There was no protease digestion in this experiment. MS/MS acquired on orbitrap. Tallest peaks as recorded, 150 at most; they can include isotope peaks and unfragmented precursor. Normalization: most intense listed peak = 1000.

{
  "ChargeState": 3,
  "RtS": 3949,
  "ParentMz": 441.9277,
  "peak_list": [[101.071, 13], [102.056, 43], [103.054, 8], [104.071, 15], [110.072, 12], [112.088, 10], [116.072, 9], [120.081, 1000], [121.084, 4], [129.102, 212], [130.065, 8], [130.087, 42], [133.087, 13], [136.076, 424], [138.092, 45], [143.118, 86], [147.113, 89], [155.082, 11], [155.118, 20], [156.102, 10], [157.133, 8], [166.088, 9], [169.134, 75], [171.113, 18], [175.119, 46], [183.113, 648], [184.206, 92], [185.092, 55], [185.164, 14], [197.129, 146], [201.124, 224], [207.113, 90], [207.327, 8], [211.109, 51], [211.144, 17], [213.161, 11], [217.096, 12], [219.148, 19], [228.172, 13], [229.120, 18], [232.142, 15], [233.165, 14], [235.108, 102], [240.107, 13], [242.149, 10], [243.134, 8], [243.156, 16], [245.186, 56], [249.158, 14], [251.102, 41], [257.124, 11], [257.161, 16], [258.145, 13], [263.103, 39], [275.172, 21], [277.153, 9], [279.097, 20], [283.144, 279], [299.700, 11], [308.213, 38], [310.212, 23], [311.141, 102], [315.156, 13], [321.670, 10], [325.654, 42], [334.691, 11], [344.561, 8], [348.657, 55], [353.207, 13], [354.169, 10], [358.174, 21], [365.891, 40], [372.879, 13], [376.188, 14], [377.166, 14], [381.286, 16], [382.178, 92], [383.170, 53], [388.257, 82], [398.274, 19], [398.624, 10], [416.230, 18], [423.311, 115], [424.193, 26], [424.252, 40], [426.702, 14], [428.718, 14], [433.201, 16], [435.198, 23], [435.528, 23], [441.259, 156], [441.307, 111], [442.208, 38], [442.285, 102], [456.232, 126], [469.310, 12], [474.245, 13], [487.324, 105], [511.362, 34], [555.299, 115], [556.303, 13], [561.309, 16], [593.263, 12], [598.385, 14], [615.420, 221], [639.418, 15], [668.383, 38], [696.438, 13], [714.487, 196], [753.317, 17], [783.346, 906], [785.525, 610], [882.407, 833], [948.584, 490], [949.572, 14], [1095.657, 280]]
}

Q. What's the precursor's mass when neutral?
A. The value is 1322.761 Da, the product of (m/z − 1.00728) and 3.

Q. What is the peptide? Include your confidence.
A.
1) EVFYAVKVLQK (99%)

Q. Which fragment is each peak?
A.
- imm F, 120.08
- y_7, 785.53
- y_8, 948.58
- imm Y, 136.08
- y_9, 1095.66
- internal-FY-CO, 283.14
- a_2, 201.12
- y_5, 615.42
- y_1-H2O, 129.10
- y_6, 714.49
- y_4, 487.32
- internal-FY, 311.14
- internal-YA, 235.11
- internal-FYA, 382.18
- internal-YA-CO, 207.11
- y_1, 147.11
- internal-AV-CO, 143.12
- y_3, 388.26
- b_2-H2O, 211.11
- y_2(2+), 138.09
- a_1, 102.06
- y_1-NH3, 130.09
- y_9(3+), 365.89
- y_5(2+), 308.21
- b_3-H2O, 358.17
- y_2, 275.17
- internal-AVKV, 398.27
- internal-AV, 171.11
- b_2, 229.12
- y_2-H2O, 257.16
- internal-VL-CO, 185.16
- b_3, 376.19
- internal-VK, 228.17
- imm Q, 101.07
- y_2-NH3, 258.15
- y_4-H2O, 469.31
- internal-VL, 213.16
- y_5-NH3(2+), 299.70
- internal-LQ, 242.15
- imm F iso1, 121.08